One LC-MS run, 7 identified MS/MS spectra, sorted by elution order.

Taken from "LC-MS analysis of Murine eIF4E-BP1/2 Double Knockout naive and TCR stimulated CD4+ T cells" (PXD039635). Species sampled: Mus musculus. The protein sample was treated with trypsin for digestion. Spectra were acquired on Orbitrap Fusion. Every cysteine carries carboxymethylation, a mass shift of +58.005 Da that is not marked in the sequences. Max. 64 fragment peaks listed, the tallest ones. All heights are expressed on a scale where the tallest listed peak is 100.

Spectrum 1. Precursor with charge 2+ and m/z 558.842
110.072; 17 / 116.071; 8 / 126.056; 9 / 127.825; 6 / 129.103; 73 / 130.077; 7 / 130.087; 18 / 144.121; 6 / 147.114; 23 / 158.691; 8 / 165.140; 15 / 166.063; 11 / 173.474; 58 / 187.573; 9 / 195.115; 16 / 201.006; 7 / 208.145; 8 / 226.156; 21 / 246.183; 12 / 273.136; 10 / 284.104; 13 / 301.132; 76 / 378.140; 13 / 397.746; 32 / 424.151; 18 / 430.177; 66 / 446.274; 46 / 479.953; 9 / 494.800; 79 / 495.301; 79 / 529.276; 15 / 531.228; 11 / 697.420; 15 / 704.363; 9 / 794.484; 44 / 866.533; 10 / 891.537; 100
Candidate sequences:
1. KPPPPSAPVVK 0.99
Marked peaks:
110.072; 17 [n/a] / 116.071; 8 [n/a] / 126.056; 9 [n/a] / 127.825; 6 [n/a] / 129.103; 73 [y1-H2O] / 130.077; 7 [n/a] / 130.087; 18 [y1-NH3] / 144.121; 6 [n/a] / 147.114; 23 [y1] / 158.691; 8 [n/a] / 165.140; 15 [n/a] / 166.063; 11 [n/a] / 173.474; 58 [n/a] / 187.573; 9 [n/a] / 195.115; 16 [internal PP] / 201.006; 7 [n/a] / 208.145; 8 [b2-H2O] / 226.156; 21 [b2] / 246.183; 12 [y2] / 273.136; 10 [n/a] / 284.104; 13 [n/a] / 301.132; 76 [n/a] / 378.140; 13 [n/a] / 397.746; 32 [y8^2+] / 424.151; 18 [n/a] / 430.177; 66 [n/a] / 446.274; 46 [y9^2+] / 479.953; 9 [n/a] / 494.800; 79 [y10^2+] / 495.301; 79 [y10^2+ isotope] / 529.276; 15 [n/a] / 531.228; 11 [n/a] / 697.420; 15 [n/a] / 704.363; 9 [n/a] / 794.484; 44 [y8] / 866.533; 10 [n/a] / 891.537; 100 [y9]

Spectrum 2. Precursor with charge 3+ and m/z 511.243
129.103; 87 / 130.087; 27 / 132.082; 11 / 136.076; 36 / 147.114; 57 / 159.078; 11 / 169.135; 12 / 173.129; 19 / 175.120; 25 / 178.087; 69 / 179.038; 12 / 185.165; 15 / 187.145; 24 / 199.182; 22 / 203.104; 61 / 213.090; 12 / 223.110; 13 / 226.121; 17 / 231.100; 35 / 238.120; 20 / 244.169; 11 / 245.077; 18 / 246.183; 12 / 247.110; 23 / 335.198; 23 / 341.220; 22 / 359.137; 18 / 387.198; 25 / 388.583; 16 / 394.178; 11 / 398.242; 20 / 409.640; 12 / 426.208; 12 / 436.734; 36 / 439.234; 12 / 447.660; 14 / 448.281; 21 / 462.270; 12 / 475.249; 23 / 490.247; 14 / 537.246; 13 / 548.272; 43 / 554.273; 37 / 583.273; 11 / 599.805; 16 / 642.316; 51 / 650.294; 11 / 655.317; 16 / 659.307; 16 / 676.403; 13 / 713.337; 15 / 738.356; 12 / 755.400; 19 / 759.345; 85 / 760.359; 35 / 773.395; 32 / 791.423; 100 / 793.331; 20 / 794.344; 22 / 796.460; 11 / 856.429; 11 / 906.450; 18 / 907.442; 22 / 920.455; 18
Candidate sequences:
1. DSKSEETLDEGPPK 0.90
Marked peaks:
129.103; 87 [y1-H2O] / 130.087; 27 [y1-NH3] / 132.082; 11 [n/a] / 136.076; 36 [n/a] / 147.114; 57 [y1] / 159.078; 11 [n/a] / 169.135; 12 [n/a] / 173.129; 19 [n/a] / 175.120; 25 [n/a] / 178.087; 69 [n/a] / 179.038; 12 [n/a] / 185.165; 15 [n/a] / 187.145; 24 [n/a] / 199.182; 22 [n/a] / 203.104; 61 [n/a] / 213.090; 12 [n/a] / 223.110; 13 [n/a] / 226.121; 17 [n/a] / 231.100; 35 [n/a] / 238.120; 20 [n/a] / 244.169; 11 [y2] / 245.077; 18 [n/a] / 246.183; 12 [n/a] / 247.110; 23 [n/a] / 335.198; 23 [n/a] / 341.220; 22 [y3] / 359.137; 18 [n/a] / 387.198; 25 [n/a] / 388.583; 16 [n/a] / 394.178; 11 [n/a] / 398.242; 20 [y4] / 409.640; 12 [n/a] / 426.208; 12 [n/a] / 436.734; 36 [n/a] / 439.234; 12 [n/a] / 447.660; 14 [n/a] / 448.281; 21 [n/a] / 462.270; 12 [n/a] / 475.249; 23 [n/a] / 490.247; 14 [n/a] / 537.246; 13 [n/a] / 548.272; 43 [n/a] / 554.273; 37 [n/a] / 583.273; 11 [n/a] / 599.805; 16 [n/a] / 642.316; 51 [y6] / 650.294; 11 [n/a] / 655.317; 16 [n/a] / 659.307; 16 [n/a] / 676.403; 13 [n/a] / 713.337; 15 [n/a] / 738.356; 12 [y7-NH3] / 755.400; 19 [y7] / 759.345; 85 [n/a] / 760.359; 35 [n/a] / 773.395; 32 [n/a] / 791.423; 100 [n/a] / 793.331; 20 [n/a] / 794.344; 22 [n/a] / 796.460; 11 [n/a] / 856.429; 11 [y8] / 906.450; 18 [n/a] / 907.442; 22 [n/a] / 920.455; 18 [n/a]

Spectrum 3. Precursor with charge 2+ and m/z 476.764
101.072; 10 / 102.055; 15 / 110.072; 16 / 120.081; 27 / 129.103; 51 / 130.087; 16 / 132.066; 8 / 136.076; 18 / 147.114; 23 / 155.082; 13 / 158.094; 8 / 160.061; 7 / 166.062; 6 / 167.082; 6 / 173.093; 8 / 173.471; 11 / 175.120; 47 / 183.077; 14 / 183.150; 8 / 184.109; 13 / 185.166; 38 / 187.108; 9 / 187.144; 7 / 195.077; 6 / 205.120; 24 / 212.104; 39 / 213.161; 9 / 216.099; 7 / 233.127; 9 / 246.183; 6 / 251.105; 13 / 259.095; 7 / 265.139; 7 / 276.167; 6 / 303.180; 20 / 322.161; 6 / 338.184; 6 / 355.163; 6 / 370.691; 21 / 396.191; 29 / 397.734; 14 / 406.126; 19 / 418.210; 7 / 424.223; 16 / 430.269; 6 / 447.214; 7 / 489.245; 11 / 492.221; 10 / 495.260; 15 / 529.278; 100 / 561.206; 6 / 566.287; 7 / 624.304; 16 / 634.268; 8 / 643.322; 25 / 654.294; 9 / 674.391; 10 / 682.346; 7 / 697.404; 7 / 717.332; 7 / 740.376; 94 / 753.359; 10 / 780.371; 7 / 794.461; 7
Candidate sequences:
1. VLPNPEQR 0.98
Marked peaks:
101.072; 10 [imm. Q] / 102.055; 15 [imm. E] / 110.072; 16 [n/a] / 120.081; 27 [n/a] / 129.103; 51 [n/a] / 130.087; 16 [n/a] / 132.066; 8 [n/a] / 136.076; 18 [n/a] / 147.114; 23 [n/a] / 155.082; 13 [n/a] / 158.094; 8 [y1-NH3] / 160.061; 7 [n/a] / 166.062; 6 [n/a] / 167.082; 6 [n/a] / 173.093; 8 [n/a] / 173.471; 11 [n/a] / 175.120; 47 [y1] / 183.077; 14 [n/a] / 183.150; 8 [n/a] / 184.109; 13 [n/a] / 185.166; 38 [a2] / 187.108; 9 [n/a] / 187.144; 7 [n/a] / 195.077; 6 [n/a] / 205.120; 24 [n/a] / 212.104; 39 [n/a] / 213.161; 9 [b2] / 216.099; 7 [n/a] / 233.127; 9 [n/a] / 246.183; 6 [n/a] / 251.105; 13 [n/a] / 259.095; 7 [n/a] / 265.139; 7 [y4^2+] / 276.167; 6 [n/a] / 303.180; 20 [y2] / 322.161; 6 [y5^2+] / 338.184; 6 [n/a] / 355.163; 6 [internal PEQ] / 370.691; 21 [y6^2+] / 396.191; 29 [n/a] / 397.734; 14 [n/a] / 406.126; 19 [n/a] / 418.210; 7 [n/a] / 424.223; 16 [n/a] / 430.269; 6 [n/a] / 447.214; 7 [n/a] / 489.245; 11 [n/a] / 492.221; 10 [n/a] / 495.260; 15 [n/a] / 529.278; 100 [y4] / 561.206; 6 [n/a] / 566.287; 7 [n/a] / 624.304; 16 [n/a] / 634.268; 8 [n/a] / 643.322; 25 [y5] / 654.294; 9 [n/a] / 674.391; 10 [n/a] / 682.346; 7 [n/a] / 697.404; 7 [n/a] / 717.332; 7 [n/a] / 740.376; 94 [y6] / 753.359; 10 [n/a] / 780.371; 7 [n/a] / 794.461; 7 [n/a]

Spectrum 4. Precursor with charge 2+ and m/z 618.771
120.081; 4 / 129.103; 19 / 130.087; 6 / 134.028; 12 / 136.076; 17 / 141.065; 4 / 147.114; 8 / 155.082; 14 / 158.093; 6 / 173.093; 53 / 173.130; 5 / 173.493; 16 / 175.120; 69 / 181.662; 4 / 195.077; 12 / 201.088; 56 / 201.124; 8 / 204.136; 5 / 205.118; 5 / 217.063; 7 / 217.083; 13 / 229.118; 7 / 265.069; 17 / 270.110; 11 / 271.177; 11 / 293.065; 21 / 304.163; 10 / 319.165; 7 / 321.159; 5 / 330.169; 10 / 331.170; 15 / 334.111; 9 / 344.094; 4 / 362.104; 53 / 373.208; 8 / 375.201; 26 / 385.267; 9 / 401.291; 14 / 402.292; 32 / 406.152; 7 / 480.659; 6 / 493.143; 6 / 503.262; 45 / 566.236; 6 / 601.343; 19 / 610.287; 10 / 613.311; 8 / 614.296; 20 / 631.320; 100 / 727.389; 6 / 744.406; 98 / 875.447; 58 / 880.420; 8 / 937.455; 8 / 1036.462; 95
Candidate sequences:
1. AECMLQQAER 0.99
Marked peaks:
120.081; 4 [n/a] / 129.103; 19 [n/a] / 130.087; 6 [n/a] / 134.028; 12 [n/a] / 136.076; 17 [n/a] / 141.065; 4 [n/a] / 147.114; 8 [n/a] / 155.082; 14 [n/a] / 158.093; 6 [y1-NH3] / 173.093; 53 [a2] / 173.130; 5 [n/a] / 173.493; 16 [n/a] / 175.120; 69 [y1] / 181.662; 4 [n/a] / 195.077; 12 [n/a] / 201.088; 56 [b2] / 201.124; 8 [n/a] / 204.136; 5 [n/a] / 205.118; 5 [n/a] / 217.063; 7 [n/a] / 217.083; 13 [n/a] / 229.118; 7 [n/a] / 265.069; 17 [internal CM-CO] / 270.110; 11 [n/a] / 271.177; 11 [n/a] / 293.065; 21 [internal CM] / 304.163; 10 [y2] / 319.165; 7 [n/a] / 321.159; 5 [n/a] / 330.169; 10 [n/a] / 331.170; 15 [n/a] / 334.111; 9 [a3] / 344.094; 4 [b3-H2O] / 362.104; 53 [b3] / 373.208; 8 [n/a] / 375.201; 26 [y3] / 385.267; 9 [n/a] / 401.291; 14 [n/a] / 402.292; 32 [n/a] / 406.152; 7 [internal CML] / 480.659; 6 [n/a] / 493.143; 6 [b4] / 503.262; 45 [y4] / 566.236; 6 [n/a] / 601.343; 19 [n/a] / 610.287; 10 [n/a] / 613.311; 8 [y5-H2O] / 614.296; 20 [y5-NH3] / 631.320; 100 [y5] / 727.389; 6 [n/a] / 744.406; 98 [y6] / 875.447; 58 [y7] / 880.420; 8 [n/a] / 937.455; 8 [n/a] / 1036.462; 95 [y8]

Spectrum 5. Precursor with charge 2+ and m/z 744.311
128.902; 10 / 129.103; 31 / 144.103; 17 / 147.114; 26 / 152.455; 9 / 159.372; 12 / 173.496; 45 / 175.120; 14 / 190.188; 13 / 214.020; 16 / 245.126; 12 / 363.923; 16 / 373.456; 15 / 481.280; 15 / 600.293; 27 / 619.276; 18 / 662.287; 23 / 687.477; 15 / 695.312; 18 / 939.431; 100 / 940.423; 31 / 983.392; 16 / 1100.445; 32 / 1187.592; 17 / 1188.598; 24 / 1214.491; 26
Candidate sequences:
1. SSVNCPFSSQDMK 0.90
Marked peaks:
128.902; 10 [n/a] / 129.103; 31 [y1-H2O] / 144.103; 17 [n/a] / 147.114; 26 [y1] / 152.455; 9 [n/a] / 159.372; 12 [n/a] / 173.496; 45 [n/a] / 175.120; 14 [n/a] / 190.188; 13 [n/a] / 214.020; 16 [n/a] / 245.126; 12 [n/a] / 363.923; 16 [n/a] / 373.456; 15 [n/a] / 481.280; 15 [n/a] / 600.293; 27 [n/a] / 619.276; 18 [n/a] / 662.287; 23 [internal PFSSQD] / 687.477; 15 [n/a] / 695.312; 18 [y6] / 939.431; 100 [y8] / 940.423; 31 [n/a] / 983.392; 16 [n/a] / 1100.445; 32 [y9] / 1187.592; 17 [n/a] / 1188.598; 24 [n/a] / 1214.491; 26 [y10]

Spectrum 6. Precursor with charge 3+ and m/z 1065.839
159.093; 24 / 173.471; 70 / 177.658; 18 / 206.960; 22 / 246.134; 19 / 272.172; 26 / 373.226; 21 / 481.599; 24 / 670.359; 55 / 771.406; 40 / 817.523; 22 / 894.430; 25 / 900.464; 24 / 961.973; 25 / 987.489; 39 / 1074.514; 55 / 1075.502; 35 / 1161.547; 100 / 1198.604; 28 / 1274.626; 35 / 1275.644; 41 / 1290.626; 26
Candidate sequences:
1. VSWENPSPEKPSAPESAQLSSSETPEATPR 0.90
Marked peaks:
159.093; 24 [imm. W] / 173.471; 70 [n/a] / 177.658; 18 [n/a] / 206.960; 22 [n/a] / 246.134; 19 [n/a] / 272.172; 26 [y2] / 373.226; 21 [y3] / 481.599; 24 [n/a] / 670.359; 55 [y6] / 771.406; 40 [y7] / 817.523; 22 [n/a] / 894.430; 25 [n/a] / 900.464; 24 [y8] / 961.973; 25 [n/a] / 987.489; 39 [y9] / 1074.514; 55 [y10] / 1075.502; 35 [n/a] / 1161.547; 100 [y11] / 1198.604; 28 [y23^2+] / 1274.626; 35 [y12] / 1275.644; 41 [n/a] / 1290.626; 26 [y25^2+]

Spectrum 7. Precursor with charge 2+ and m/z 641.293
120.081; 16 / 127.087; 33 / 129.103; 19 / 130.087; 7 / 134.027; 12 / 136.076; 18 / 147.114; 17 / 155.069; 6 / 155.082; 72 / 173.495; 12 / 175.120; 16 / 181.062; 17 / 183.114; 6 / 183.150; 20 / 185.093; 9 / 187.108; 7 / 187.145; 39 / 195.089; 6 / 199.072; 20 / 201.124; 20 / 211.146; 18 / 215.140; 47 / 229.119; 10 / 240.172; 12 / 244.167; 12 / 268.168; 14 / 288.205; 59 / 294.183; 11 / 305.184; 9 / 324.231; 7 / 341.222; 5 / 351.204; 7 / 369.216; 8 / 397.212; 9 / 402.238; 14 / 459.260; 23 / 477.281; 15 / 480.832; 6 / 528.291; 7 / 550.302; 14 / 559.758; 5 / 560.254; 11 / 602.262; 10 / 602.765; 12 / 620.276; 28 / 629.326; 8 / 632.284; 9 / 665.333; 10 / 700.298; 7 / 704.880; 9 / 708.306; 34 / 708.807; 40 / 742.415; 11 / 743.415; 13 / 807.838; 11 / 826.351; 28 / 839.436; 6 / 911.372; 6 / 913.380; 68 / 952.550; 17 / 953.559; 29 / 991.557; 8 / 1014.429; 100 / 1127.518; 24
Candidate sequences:
1. GPLTSCDFDLR 0.99
Marked peaks:
120.081; 16 [imm. F] / 127.087; 33 [a2] / 129.103; 19 [n/a] / 130.087; 7 [n/a] / 134.027; 12 [n/a] / 136.076; 18 [n/a] / 147.114; 17 [n/a] / 155.069; 6 [n/a] / 155.082; 72 [b2] / 173.495; 12 [n/a] / 175.120; 16 [y1] / 181.062; 17 [n/a] / 183.114; 6 [n/a] / 183.150; 20 [internal PL-CO] / 185.093; 9 [n/a] / 187.108; 7 [n/a] / 187.145; 39 [internal LT-CO] / 195.089; 6 [n/a] / 199.072; 20 [n/a] / 201.124; 20 [internal DL-CO] / 211.146; 18 [internal PL] / 215.140; 47 [internal LT] / 229.119; 10 [internal DL] / 240.172; 12 [a3] / 244.167; 12 [n/a] / 268.168; 14 [b3] / 288.205; 59 [y2] / 294.183; 11 [n/a] / 305.184; 9 [n/a] / 324.231; 7 [n/a] / 341.222; 5 [a4] / 351.204; 7 [b4-H2O] / 369.216; 8 [b4] / 397.212; 9 [n/a] / 402.238; 14 [n/a] / 459.260; 23 [n/a] / 477.281; 15 [n/a] / 480.832; 6 [n/a] / 528.291; 7 [n/a] / 550.302; 14 [y4] / 559.758; 5 [n/a] / 560.254; 11 [n/a] / 602.262; 10 [n/a] / 602.765; 12 [n/a] / 620.276; 28 [n/a] / 629.326; 8 [n/a] / 632.284; 9 [n/a] / 665.333; 10 [y5] / 700.298; 7 [n/a] / 704.880; 9 [n/a] / 708.306; 34 [n/a] / 708.807; 40 [n/a] / 742.415; 11 [n/a] / 743.415; 13 [n/a] / 807.838; 11 [n/a] / 826.351; 28 [y6] / 839.436; 6 [n/a] / 911.372; 6 [n/a] / 913.380; 68 [y7] / 952.550; 17 [n/a] / 953.559; 29 [n/a] / 991.557; 8 [n/a] / 1014.429; 100 [y8] / 1127.518; 24 [y9]